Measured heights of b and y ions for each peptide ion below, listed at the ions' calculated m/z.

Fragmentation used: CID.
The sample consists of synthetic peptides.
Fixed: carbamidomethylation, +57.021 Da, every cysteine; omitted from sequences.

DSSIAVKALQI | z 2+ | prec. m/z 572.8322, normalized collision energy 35
203.066|11 = b2
260.160|145 = y2
290.098|27 = b3
336.226|3 = y6²⁺
351.195|2 = b7²⁺
373.245|36 = y3
403.182|112 = b4
428.287|13 = y8²⁺
443.256|63 = b9²⁺
444.282|56 = y4
471.803|44 = y9²⁺
474.219|143 = b5
507.285|999 = b10²⁺
515.319|23 = y10²⁺
572.377|1 = y5
573.288|4 = b6
671.445|261 = y6
701.383|60 = b7
742.482|537 = y7
772.420|59 = b8
855.566|63 = y8
885.504|532 = b9
942.598|28 = y9
1013.563|190 = b10
1029.630|1 = y10

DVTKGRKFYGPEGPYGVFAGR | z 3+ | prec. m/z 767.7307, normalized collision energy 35
215.103|2 = b2
232.140|8 = y2
251.137|1 = b5²⁺
275.161|4 = y5²⁺
303.178|32 = y3
316.150|19 = b3
329.188|5 = b6²⁺
385.203|11 = y7²⁺
393.235|24 = b7²⁺
433.730|74 = y8²⁺
444.245|17 = b4
450.246|180 = y4
462.240|28 = y9²⁺
466.769|44 = b8²⁺
501.267|26 = b5
526.762|16 = y10²⁺
548.301|163 = b9²⁺
549.314|119 = y5
575.288|214 = y11²⁺
576.812|126 = b10²⁺
603.799|83 = y12²⁺
606.336|353 = y6
625.338|66 = b11²⁺
657.368|80 = b6
685.330|55 = y13²⁺
689.859|820 = b12²⁺
718.370|482 = b13²⁺
758.865|41 = y14²⁺
769.399|26 = y7
785.463|60 = b7
822.912|71 = y15²⁺
848.428|152 = b15²⁺
866.452|713 = y8
876.939|49 = b16²⁺
900.963|50 = y16²⁺
923.473|995 = y9
926.473|223 = b17²⁺
929.473|999 = y17²⁺
932.531|78 = b8
993.521|350 = y18²⁺
1000.007|79 = b18²⁺
1035.526|153 = b19²⁺
1044.045|526 = y19²⁺
1052.516|121 = y10
1064.036|79 = b20²⁺
1093.579|6 = y20²⁺
1095.595|122 = b9
1149.569|141 = y11
1152.616|185 = b10
1206.590|209 = y12
1249.669|5 = b11
1369.654|62 = y13
1378.711|29 = b12
1435.733|42 = b13
1516.722|11 = y14
1644.817|5 = y15
1752.870|1 = b16

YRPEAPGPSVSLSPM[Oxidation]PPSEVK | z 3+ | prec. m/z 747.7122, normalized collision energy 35
246.181|21 = y2
309.156|1 = b5²⁺
320.172|16 = b2
328.684|6 = y6²⁺
357.682|5 = b6²⁺
375.224|5 = y3
386.193|2 = b7²⁺
402.202|11 = y7²⁺
417.224|1 = b3
434.719|7 = b8²⁺
450.728|290 = y8²⁺
462.256|8 = y4
478.235|10 = b9²⁺
494.244|132 = y9²⁺
527.769|100 = b10²⁺
546.267|15 = b4
559.309|16 = y5
571.285|136 = b11²⁺
594.302|26 = y11²⁺
617.304|114 = b5
627.828|327 = b12²⁺
643.837|15 = y12²⁺
656.361|287 = y6
671.344|999 = b13²⁺
687.353|4 = y13²⁺
714.357|6 = b6
735.879|55 = y14²⁺
771.378|23 = b7
793.388|363 = b15²⁺
803.397|50 = y7
812.916|121 = y16²⁺
841.914|12 = b16²⁺
868.431|1 = b8
890.440|7 = b17²⁺
900.450|647 = y8
933.956|19 = b18²⁺
955.463|16 = b9
961.482|37 = y19²⁺
987.482|420 = y9
1039.533|32 = y20²⁺
1054.532|56 = b10
1100.566|61 = y10
1141.564|30 = b11
1187.598|69 = y11
1254.648|53 = b12
1286.666|7 = y12
1341.680|80 = b13
1373.698|2 = y13
1470.751|1 = y14
1585.768|2 = b15

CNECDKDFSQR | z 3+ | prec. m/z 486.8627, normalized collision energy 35
152.092|2 = y2²⁺
175.119|70 = y1
195.608|21 = y3²⁺
269.143|99 = y4²⁺
275.081|139 = b2
303.178|168 = y2
326.656|41 = y5²⁺
390.210|951 = y3
404.123|165 = b3
404.142|165 = b6²⁺
448.217|239 = y7²⁺
461.655|395 = b7²⁺
528.232|741 = y8²⁺
535.189|86 = b8²⁺
537.278|567 = y4
564.154|68 = b4
578.705|55 = b9²⁺
592.754|999 = y9²⁺
642.735|71 = b10²⁺
649.775|496 = y10²⁺
652.305|464 = y5
679.181|140 = b5
780.400|16 = y6
807.276|35 = b6
895.427|11 = y7
922.303|37 = b7
1069.371|3 = b8
1156.403|2 = b9

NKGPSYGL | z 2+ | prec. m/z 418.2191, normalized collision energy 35
132.102|97 = y1
189.123|211 = y2
199.113|7 = b4²⁺
242.629|9 = b5²⁺
243.145|376 = b2
300.167|74 = b3
324.161|10 = b6²⁺
352.187|245 = y3
352.672|245 = b7²⁺
361.198|51 = y7²⁺
397.219|32 = b4
439.219|23 = y4
484.251|102 = b5
536.271|124 = y5
593.293|999 = y6
647.315|313 = b6
704.336|300 = b7
721.388|40 = y7

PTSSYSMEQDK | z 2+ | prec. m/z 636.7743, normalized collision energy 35
199.108|92 = b2
262.140|33 = y2
286.140|23 = b3
325.644|6 = y5²⁺
369.160|5 = y6²⁺
373.172|83 = b4
390.198|55 = y3
450.692|18 = y7²⁺
494.208|8 = y8²⁺
519.241|153 = y4
536.235|101 = b5
537.724|23 = y9²⁺
588.248|61 = y10²⁺
623.267|33 = b6
650.281|115 = y5
737.313|500 = y6
754.308|24 = b7
883.350|51 = b8
900.377|309 = y7
987.409|272 = y8
1011.409|36 = b9
1074.441|999 = y9
1126.436|113 = b10
1175.489|240 = y10

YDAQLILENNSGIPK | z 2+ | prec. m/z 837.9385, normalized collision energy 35
244.166|151 = y2
279.098|11 = b2
350.135|10 = b3
357.250|26 = y3
414.271|22 = y4
478.193|33 = b4
486.261|3 = y9²⁺
501.303|35 = y5
591.277|77 = b5
599.346|8 = y11²⁺
615.346|57 = y6
663.375|21 = y12²⁺
698.893|27 = y13²⁺
704.361|246 = b6
729.389|220 = y7
756.407|9 = y14²⁺
817.445|165 = b7
858.432|270 = y8
946.488|132 = b8
971.516|548 = y9
1060.531|44 = b9
1084.600|275 = y10
1174.574|30 = b10
1197.684|94 = y11
1261.606|45 = b11
1318.627|52 = b12
1325.742|12 = y12
1396.779|15 = y13
1431.711|999 = b13
1511.806|1 = y14
1528.764|4 = b14

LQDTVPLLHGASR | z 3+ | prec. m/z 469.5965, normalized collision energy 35
167.098|1 = y3²⁺
175.119|1 = y1
242.150|99 = b2
262.151|1 = y2
264.138|13 = y5²⁺
320.680|5 = y6²⁺
333.188|2 = y3
357.177|26 = b3
377.222|3 = y7²⁺
390.210|22 = y4
425.748|174 = y8²⁺
458.225|53 = b4
475.283|17 = y9²⁺
509.290|8 = b9²⁺
525.806|99 = y10²⁺
527.268|25 = y5
537.801|1 = b10²⁺
557.293|11 = b5
573.319|2 = b11²⁺
583.320|999 = y11²⁺
616.835|1 = b12²⁺
640.353|12 = y6
647.349|43 = y12²⁺
654.346|1 = b6
753.437|3 = y7
767.430|3 = b7
850.489|34 = y8
880.514|1 = b8
949.558|1 = y9
1050.605|1 = y10
1074.594|1 = b10

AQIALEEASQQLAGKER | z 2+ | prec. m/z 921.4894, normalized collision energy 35
304.162|174 = y2
313.187|107 = b3
384.224|150 = b4
432.257|103 = y3
465.262|25 = y8²⁺
489.278|733 = y4
497.308|133 = b5
508.778|24 = y9²⁺
544.296|34 = y10²⁺
560.315|754 = y5
626.351|162 = b6
673.339|655 = y12²⁺
673.399|655 = y6
729.881|276 = y13²⁺
755.393|203 = b7
765.400|568 = y14²⁺
769.912|37 = b15²⁺
801.458|573 = y7
821.942|702 = y15²⁺
826.430|234 = b8
885.971|94 = y16²⁺
913.463|432 = b9
929.516|165 = y8
1016.548|999 = y9
1041.521|113 = b10
1087.585|840 = y10
1169.580|196 = b11
1216.628|755 = y11
1282.664|211 = b12
1345.671|757 = y12
1353.701|176 = b13
1410.722|92 = b14
1458.755|308 = y13
1529.792|187 = y14
1538.817|57 = b15
1642.876|55 = y15
1667.860|172 = b16